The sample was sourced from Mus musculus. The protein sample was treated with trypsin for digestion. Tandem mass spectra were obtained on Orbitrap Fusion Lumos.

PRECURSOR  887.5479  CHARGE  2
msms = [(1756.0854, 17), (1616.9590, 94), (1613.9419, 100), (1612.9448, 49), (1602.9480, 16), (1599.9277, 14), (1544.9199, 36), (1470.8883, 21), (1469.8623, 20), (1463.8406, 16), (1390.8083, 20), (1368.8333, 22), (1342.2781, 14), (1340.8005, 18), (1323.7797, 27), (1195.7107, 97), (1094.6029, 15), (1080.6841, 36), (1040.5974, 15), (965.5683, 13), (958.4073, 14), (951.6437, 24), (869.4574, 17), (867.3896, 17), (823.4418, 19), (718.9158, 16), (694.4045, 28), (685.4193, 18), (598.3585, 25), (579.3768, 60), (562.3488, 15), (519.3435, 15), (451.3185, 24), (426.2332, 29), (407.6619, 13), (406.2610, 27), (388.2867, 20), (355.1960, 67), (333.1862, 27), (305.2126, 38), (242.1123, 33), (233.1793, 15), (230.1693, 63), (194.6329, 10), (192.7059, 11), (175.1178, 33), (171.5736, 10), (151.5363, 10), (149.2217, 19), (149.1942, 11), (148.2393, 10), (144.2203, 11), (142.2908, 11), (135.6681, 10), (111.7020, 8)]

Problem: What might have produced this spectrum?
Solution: [TMTpro]-TIK[TMTpro]EDQK[TMTpro]
Probability correct: 99%

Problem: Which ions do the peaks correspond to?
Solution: tag ion at 305.2126, b1 at 406.2610, y1 at 451.3185, b2 at 519.3435, y2-NH3 at 562.3488, y2 at 579.3768, b5++ at 598.3585, y3 at 694.4045, y4 at 823.4418, b3 at 951.6437, b4 at 1080.6841, b5 at 1195.7107, b6 at 1323.7797, y6 at 1368.8333